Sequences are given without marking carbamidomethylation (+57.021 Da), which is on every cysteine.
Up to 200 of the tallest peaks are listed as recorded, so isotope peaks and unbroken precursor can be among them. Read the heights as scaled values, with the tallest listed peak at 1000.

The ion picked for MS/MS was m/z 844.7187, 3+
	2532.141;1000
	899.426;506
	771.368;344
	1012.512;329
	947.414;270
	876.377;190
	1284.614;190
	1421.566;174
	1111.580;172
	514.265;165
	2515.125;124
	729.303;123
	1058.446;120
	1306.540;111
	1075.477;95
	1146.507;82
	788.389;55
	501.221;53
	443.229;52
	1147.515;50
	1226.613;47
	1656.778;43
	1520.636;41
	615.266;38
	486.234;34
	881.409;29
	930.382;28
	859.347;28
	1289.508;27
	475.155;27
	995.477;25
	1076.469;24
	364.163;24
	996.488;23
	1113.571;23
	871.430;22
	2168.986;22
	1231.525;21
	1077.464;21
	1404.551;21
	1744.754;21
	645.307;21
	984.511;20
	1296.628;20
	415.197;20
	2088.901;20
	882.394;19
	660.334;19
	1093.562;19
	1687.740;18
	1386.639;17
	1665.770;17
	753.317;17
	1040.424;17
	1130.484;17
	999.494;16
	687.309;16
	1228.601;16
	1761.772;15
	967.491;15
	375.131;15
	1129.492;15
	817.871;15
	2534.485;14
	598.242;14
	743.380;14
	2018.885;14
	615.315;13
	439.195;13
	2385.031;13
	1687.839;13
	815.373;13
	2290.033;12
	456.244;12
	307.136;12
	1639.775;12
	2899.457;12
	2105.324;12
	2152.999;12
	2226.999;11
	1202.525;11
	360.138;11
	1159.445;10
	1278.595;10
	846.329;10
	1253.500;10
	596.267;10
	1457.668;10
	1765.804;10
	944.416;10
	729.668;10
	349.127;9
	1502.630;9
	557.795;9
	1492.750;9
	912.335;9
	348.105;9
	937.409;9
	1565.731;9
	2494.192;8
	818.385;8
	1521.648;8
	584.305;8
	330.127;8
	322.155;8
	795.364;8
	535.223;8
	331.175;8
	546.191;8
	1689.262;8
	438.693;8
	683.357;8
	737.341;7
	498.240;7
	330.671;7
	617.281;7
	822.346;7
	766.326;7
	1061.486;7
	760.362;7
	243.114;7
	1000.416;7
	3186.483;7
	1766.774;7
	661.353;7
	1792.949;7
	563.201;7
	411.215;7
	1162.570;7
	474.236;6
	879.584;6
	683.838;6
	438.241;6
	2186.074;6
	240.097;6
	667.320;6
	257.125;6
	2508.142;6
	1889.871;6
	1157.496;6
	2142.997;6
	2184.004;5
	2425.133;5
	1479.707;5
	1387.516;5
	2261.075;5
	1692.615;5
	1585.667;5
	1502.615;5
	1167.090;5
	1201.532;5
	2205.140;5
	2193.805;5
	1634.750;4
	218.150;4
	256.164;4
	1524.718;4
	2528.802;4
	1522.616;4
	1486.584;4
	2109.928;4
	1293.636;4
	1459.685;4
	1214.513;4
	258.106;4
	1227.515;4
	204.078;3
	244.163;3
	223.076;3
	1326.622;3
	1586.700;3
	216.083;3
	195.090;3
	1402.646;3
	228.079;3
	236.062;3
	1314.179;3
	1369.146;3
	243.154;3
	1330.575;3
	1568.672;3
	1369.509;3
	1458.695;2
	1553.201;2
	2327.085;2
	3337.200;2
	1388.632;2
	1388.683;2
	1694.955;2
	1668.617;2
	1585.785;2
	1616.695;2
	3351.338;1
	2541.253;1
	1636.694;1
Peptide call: M[+15.9949]LS[-18.0106]LAEQQLVDCAQAFNNHGCK
Est. probability: 75%
Runners-up: M[+15.9949]LSLAE[-18.0106]QQLVDCAQAFNNHGCK (prob. 5%)
The peaks do not settle the modification site.
Measured neutral mass: 2531.134 Da
Fragment annotation for the first candidate: 240.097 EQ-H2O internal, 243.114 b2-H2O, 257.125 QQ internal, 258.106 EQ internal, 364.163 y3, 375.131 VDC internal, 438.693 y7++, 443.229 b4, 456.244 QLVD internal, 501.221 y4, 514.265 b5, 598.242 y5-NH3, 615.266 y5, 729.303 y6, 743.380 a7, 771.368 b7, 859.347 y7-NH3, 871.430 a8, 876.377 y7, 882.394 b8-NH3, 899.426 b8, 930.382 y8-NH3, 947.414 y8, 984.511 a9, 995.477 b9-NH3, 996.488 b9-NH3 13C, 1012.512 b9, 1058.446 y9-NH3, 1075.477 y9, 1093.562 b10-H2O, 1111.580 b10, 1129.492 y10-NH3, 1146.507 y10, 1147.515 y10 13C, 1226.613 b11, 1289.508 y11-NH3, 1306.540 y11, 1386.639 b12, 1404.551 y12-NH3, 1421.566 y12, 1457.668 b13, 1502.630 y13-H2O, 1520.636 y13, 1521.648 y13 13C, 1616.695 y14-NH3, 1656.778 b15, 1744.754 y15-NH3, 1761.772 y15, 2018.885 y17, 2168.986 b19, 2532.141 precursor

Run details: The sample under study is from Mus musculus. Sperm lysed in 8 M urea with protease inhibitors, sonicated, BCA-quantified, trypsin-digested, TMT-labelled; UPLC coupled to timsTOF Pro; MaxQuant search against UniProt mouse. Conditions of this sample: material: sperm from caudal epididymis; time: 8 weeks old; multiplexed genotypes: Tmem232 knockout and wild type. Proteins were cut into peptides with trypsin. The spectra were recorded on timsTOF Pro. Charge deconvolution was applied to those fragments whose charge was readable.